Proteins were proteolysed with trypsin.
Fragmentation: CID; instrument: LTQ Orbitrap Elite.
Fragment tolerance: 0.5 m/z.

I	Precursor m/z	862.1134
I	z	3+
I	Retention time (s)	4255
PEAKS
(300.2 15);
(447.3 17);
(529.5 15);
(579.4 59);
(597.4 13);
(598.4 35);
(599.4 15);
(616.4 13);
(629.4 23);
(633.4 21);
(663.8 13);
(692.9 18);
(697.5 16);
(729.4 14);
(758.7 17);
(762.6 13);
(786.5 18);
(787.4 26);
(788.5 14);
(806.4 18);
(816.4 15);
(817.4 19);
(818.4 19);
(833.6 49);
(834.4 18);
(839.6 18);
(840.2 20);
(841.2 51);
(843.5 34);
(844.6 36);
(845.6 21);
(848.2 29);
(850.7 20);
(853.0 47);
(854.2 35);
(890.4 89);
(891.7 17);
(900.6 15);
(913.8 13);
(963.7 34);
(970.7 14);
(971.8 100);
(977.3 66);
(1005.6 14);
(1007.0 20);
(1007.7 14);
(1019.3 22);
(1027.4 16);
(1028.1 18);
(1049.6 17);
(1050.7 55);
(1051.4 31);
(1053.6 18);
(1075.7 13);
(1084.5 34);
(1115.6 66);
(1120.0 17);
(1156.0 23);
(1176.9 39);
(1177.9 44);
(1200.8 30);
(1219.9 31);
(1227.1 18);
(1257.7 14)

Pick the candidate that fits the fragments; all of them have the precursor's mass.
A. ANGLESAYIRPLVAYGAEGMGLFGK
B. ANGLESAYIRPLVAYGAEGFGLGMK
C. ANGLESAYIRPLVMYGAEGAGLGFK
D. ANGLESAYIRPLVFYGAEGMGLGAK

D, sequence ANGLESAYIRPLVFYGAEGMGLGAK. Matched b and y ions by option: 11 for A, 11 for B, 13 for C and 16 for D.

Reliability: 0.99
Explained peaks:
y7-NH3+: 616.4
y7+: 633.4
b13++: 692.9
y8+: 762.6
b8+: 806.4
y9-NH3+: 816.4
y9+: 833.6
y9+ isotope: 834.4
b15++: 848.2
y10+ or y17++: 890.4
y18++: 971.8
y19++: 1007.0
y20++: 1050.7
y11+: 1053.6
b10+: 1075.7
y21++: 1115.6
b22++: 1156.0
b24++: 1219.9